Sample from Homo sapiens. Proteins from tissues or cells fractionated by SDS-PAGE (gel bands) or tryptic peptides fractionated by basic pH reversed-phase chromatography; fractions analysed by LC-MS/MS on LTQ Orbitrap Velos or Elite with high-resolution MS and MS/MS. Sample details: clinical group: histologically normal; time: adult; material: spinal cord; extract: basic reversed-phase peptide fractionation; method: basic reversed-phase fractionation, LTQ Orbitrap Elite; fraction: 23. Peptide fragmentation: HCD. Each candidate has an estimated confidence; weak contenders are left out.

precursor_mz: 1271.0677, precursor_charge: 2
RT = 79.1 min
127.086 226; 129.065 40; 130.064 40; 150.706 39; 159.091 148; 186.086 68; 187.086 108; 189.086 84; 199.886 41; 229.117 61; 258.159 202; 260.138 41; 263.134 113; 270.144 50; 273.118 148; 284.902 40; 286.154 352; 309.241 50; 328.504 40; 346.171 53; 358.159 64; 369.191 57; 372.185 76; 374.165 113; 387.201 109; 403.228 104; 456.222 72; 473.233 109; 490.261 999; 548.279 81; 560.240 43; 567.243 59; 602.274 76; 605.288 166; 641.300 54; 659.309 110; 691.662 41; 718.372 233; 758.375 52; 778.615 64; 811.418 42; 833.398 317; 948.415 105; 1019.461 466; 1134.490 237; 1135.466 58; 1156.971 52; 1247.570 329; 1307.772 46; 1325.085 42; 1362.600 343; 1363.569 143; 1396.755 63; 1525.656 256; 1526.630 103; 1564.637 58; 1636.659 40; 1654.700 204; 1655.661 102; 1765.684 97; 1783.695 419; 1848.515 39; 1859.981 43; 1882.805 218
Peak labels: 403.228 y3 +RVE, 490.261 y4 +S, 605.288 y5 +N(deam), 718.372 y6 +I, 833.398 y7 +D, 948.415 y8 +D, 1019.461 y9 +A, 1134.490 y10 +D, 1247.570 y11 +L, 1362.600 y12 +D, 1525.656 y13 +Y, 1654.700 y14 +E, 1882.805 y16 +VE, 286.154 b2 +VW, 387.201 b3 +T, 659.309 b6 +SGQ, 758.375 b7 +V, 229.117 y2-H2O, 473.233 y4-NH3, 369.191 b3-H2O, 456.222 b4-H2O, 641.300 b6-H2O, 258.159 a2, 186.086 internal GQ, 189.086 internal TS, 273.118 internal SGQ, 358.159 internal VEE, 372.185 internal SGQV, 374.165 internal TSGQ, 159.091 immonium W
Candidates, best first:
1. VWTSGQVEEYDLDADDIN(deam)SRVE (confidence 0.99)
Mods: deamidation on N18 | Chemical formula: C108H161N27O44 | Intensity explained: 69% | Backbone bonds with an ion: 16 of 21 | From protein: Aquaporin-1 (AQP1, P29972) | Position in protein: 244-265 | Protein's organism: Homo sapiens | Precursor neutral mass: 2540.121 Da